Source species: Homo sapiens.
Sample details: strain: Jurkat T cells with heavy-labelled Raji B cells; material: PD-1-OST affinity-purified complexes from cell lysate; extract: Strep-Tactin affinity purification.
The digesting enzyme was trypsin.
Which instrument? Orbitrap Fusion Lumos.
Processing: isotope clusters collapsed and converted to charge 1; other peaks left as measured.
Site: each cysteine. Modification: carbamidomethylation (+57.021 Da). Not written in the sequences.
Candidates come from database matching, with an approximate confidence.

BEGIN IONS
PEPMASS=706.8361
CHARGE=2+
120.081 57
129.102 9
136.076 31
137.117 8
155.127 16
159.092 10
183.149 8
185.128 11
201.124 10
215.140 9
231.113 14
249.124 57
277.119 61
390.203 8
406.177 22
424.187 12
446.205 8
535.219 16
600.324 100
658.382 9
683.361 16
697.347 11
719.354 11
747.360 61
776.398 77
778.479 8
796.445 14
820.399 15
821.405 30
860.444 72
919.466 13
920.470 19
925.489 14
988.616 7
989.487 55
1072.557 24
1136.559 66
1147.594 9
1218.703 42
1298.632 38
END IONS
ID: EFFEIM[Oxidation]PNYAK[Label:13C(6)15N(2)] - firm
Modifications: oxidation on M6 and a heavy SILAC label on K11; Molecular formula: C60[13C]6H93N11[15N]2O19S; Theoretical neutral mass: 1411.6573 Da; Precursor error: +0.2 ppm; Matched intensity: 67%; Cleavages seen: 6 of 10; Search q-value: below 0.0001; Source protein: Propionyl-CoA carboxylase beta chain, mitochondrial (PCCB, P05166); Location: 328-338; Protein's organism: Homo sapiens; Precursor neutral mass: 1411.658 Da; Stretches of unproven order: E1-F2, P7-A10
Peak assignments:
155.127,y_1
600.324,y_5
747.360,y_6
860.444,y_7
989.487,y_8
1136.559,y_9
277.119,b_2
424.187,b_3
137.117,y_1-H2O
683.361,y_6-CH4SO
796.445,y_7-CH4SO
925.489,y_8-CH4SO
1072.557,y_9-CH4SO
406.177,b_3-H2O
535.219,b_4-H2O
249.124,a_2
390.203,internal FEI
446.205,internal PNYA
120.081,imm F
136.076,imm Y